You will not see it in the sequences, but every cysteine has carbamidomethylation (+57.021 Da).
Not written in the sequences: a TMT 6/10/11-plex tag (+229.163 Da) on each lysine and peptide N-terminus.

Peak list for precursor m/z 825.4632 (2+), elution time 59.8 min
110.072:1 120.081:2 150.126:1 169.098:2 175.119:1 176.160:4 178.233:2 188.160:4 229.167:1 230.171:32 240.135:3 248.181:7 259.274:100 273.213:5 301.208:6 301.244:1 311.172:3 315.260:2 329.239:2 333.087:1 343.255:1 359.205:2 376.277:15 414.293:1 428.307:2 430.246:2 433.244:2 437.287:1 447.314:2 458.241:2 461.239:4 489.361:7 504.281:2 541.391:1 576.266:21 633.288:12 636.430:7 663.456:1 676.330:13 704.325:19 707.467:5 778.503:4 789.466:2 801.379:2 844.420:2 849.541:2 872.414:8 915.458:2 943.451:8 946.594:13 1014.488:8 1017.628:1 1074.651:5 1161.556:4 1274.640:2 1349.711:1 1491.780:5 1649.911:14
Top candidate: ACDGAPAAAFLK, probability 0.90
Modifications: only the fixed ones; Elemental formula: C68[13C]8H122N16[15N]2O20S; Theoretical neutral mass: 1648.9013 Da; Error: +6.4 ppm; Intensity explained: 61%; Bond coverage: 11 of 11; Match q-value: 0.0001; Protein's organism: Bacillus subtilis; Neutral mass: 1648.912 Da; Residues whose order the peaks leave open: none
Matched peaks:
110.072 1 ?
120.081 2 imm F
150.126 1 ?
169.098 2 int AP
175.119 1 ?
176.160 4 ?
178.233 2 ?
188.160 4 ?
229.167 1 ?
230.171 32 cleaved tag
240.135 3 int APA
248.181 7 ?
259.274 100 ?
273.213 5 a1
301.208 6 b1
301.244 1 ?
311.172 3 int APAA
315.260 2 ?
329.239 2 ?
333.087 1 int CDG
343.255 1 ?
359.205 2 ?
376.277 15 y1
414.293 1 ?
428.307 2 ?
430.246 2 ?
433.244 2 a2
437.287 1 ?
447.314 2 ?
458.241 2 int PAAAF
461.239 4 b2
489.361 7 y2
504.281 2 ?
541.391 1 ?
576.266 21 b3
633.288 12 b4
636.430 7 y3
663.456 1 ?
676.330 13 a5
704.325 19 b5
707.467 5 y4
778.503 4 y5
789.466 2 ?
801.379 2 b6
844.420 2 a7
849.541 2 y6
872.414 8 b7
915.458 2 a8
943.451 8 b8
946.594 13 y7
1014.488 8 b9
1017.628 1 y8
1074.651 5 y9
1161.556 4 b10
1274.640 2 b11
1349.711 1 y11
1491.780 5 ?
1649.911 14 prec

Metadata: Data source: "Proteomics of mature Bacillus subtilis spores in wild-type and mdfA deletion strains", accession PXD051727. Sample origin: Bacillus subtilis PY79. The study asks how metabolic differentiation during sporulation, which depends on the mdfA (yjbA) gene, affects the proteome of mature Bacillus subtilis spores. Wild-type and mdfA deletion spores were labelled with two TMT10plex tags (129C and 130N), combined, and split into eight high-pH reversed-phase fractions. Sample details: strain: PY79; material: mature spores; extract: high pH reversed-phase peptide fraction; fraction: 5. Digestion protease: trypsin. Data acquired on Orbitrap Fusion.